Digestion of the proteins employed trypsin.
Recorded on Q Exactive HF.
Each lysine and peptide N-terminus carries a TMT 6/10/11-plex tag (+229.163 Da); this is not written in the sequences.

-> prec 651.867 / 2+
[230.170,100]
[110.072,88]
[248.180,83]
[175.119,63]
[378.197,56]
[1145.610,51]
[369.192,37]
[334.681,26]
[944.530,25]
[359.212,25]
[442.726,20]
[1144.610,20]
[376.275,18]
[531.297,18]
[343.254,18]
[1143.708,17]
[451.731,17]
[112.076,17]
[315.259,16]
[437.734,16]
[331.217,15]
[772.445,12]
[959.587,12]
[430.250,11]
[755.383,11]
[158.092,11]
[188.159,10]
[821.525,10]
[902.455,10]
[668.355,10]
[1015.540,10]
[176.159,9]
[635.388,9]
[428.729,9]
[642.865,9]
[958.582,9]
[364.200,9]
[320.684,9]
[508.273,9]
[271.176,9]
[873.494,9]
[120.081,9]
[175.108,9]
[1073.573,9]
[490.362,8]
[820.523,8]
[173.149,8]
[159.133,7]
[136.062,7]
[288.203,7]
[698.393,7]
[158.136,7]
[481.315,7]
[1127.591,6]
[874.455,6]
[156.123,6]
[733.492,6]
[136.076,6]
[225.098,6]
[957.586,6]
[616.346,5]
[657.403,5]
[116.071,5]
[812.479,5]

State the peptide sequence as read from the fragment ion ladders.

For the precursor at m/z 651.867 in charge state 2+, the neutral mass is 1301.719 Da.

y series read C-terminus first; origin at water plus a proton (19.018):
y1 175.119: +156.101 = R
y2 288.203: +113.084 = L/I
y? 635.388: +347.185 = an unread stretch
y? 772.445: +137.057 = H
y? 873.494: +101.049 = T
y? 944.530: +71.036 = A
Last y -> MH+ (whole peptide): 358.20 = E with the terminal +229.16

From a start of one proton (1.007), the b ions read from the N-terminal end:
b1 359.212: +358.205 = E with the terminal +229.16
b2 430.250: +71.038 = A
b3 531.297: +101.047 = T
b4 668.355: +137.058 = H
b5 755.383: +87.028 = S
b6 902.455: +147.072 = F
b7 1015.540: +113.085 = L/I
From the final b ion to the full peptide (MH+, water subtracted): 269.18 = a mass that would fit L/I + R

The peptide in the match is EATHSFLLR, at 1301.729 Da by calculation. Telling L from I takes more than these masses.

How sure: very high
Fragment ions: 230.17 whole tag, 110.07 imm H, 175.12 y(1), 378.20 b(5)^2, 369.19 b(5)-H2O^2, 334.68 b(4)^2, 944.53 y(8), 359.21 b(1), 442.73 b(6)-H2O^2, 531.30 b(3), 451.73 b(6)^2, 331.22 a(1), 772.45 y(6), 430.25 b(2), 755.38 b(5), 158.09 y(1)-NH3, 902.46 b(6), 668.36 b(4), 1015.54 b(7), 635.39 y(5), 642.87 precursor-H2O^2, 508.27 b(7)^2, 271.18 y(2)-NH3, 873.49 y(7), 120.08 imm F, 288.20 y(2), 874.46 a(6), 225.10 int. HS